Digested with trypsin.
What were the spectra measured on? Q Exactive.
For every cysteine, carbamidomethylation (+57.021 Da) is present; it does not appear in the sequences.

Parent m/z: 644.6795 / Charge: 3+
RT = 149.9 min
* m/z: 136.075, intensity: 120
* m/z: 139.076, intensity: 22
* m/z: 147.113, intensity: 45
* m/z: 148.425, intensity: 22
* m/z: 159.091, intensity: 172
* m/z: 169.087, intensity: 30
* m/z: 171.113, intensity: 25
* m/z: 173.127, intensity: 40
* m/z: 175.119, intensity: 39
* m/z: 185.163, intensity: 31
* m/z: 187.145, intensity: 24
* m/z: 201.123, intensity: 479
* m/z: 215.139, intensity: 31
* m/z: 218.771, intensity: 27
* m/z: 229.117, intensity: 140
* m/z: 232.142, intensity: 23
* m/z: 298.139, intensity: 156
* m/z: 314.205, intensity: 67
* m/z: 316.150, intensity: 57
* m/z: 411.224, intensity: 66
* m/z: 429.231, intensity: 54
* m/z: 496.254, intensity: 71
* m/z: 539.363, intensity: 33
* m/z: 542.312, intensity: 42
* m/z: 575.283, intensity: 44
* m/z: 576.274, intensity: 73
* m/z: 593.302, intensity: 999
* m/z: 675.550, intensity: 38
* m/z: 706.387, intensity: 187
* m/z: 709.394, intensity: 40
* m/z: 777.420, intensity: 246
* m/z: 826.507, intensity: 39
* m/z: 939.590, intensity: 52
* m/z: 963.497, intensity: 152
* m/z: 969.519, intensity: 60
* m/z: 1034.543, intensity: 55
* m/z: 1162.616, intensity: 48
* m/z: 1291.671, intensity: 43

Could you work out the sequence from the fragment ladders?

The precursor has m/z 644.6795 and charge 3+, which gives a neutral mass of 1931.017 Da.

y series, reading in from the C-terminus, initial value water plus a proton (19.018):
y1 175.119: +156.101 = R
y2 232.142: +57.023 = G
y4 496.254: +264.112 = a gap (could be T + Y, in either order)
y5 593.302: +97.048 = P
y6 706.387: +113.085 = L/I
y7 777.420: +71.033 = A
y8 963.497: +186.077 = W
y9 1034.543: +71.046 = A
y10 1162.616: +128.073 = Q
Subtracting the last y ion from MH+: 769.41 = an open gap

b series, reading in from the N-terminus, initial value a proton (1.007):
b2 229.117: +228.110 = a gap (could be D + L/I, or E + V, or M + P, in either order)
b3 316.150: +87.033 = S
b4 429.231: +113.081 = L/I
b5 542.312: +113.081 = L/I
b? 969.519: +427.207 = an open gap

Joining the ladders at b 542.312 and y 1162.616: 228.10 = a gap (could be D + L/I, or E + V, or M + P, or N + N, in either order)

Sequence with mass gaps: <gap 228.110>SLL<gap 228.10>QAWALP<gap 264.112>GR. Read L as L or I.

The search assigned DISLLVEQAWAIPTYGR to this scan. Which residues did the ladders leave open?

Gap 228.110 -> DI (228.111)
Gap 228.10 -> VE (228.111)
Gap 264.112 -> TY (264.111)
The peptide's calculated mass is 1931.015 Da.

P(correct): 99%
Peak labels:
y1+: 175.12
y2+: 232.14
y4+: 496.25
y5+: 593.30
y6+: 706.39
y7+: 777.42
y8+: 963.50
y9+: 1034.54
y10+: 1162.62
b2+: 229.12
b3+: 316.15
b4+: 429.23
b5+: 542.31
b9+: 969.52
y5-H2O+: 575.28
y5-NH3+: 576.27
b3-H2O+: 298.14
b4-H2O+: 411.22
a2+: 201.12
internal ISL: 314.21
imm. Y: 136.08
imm. W: 159.09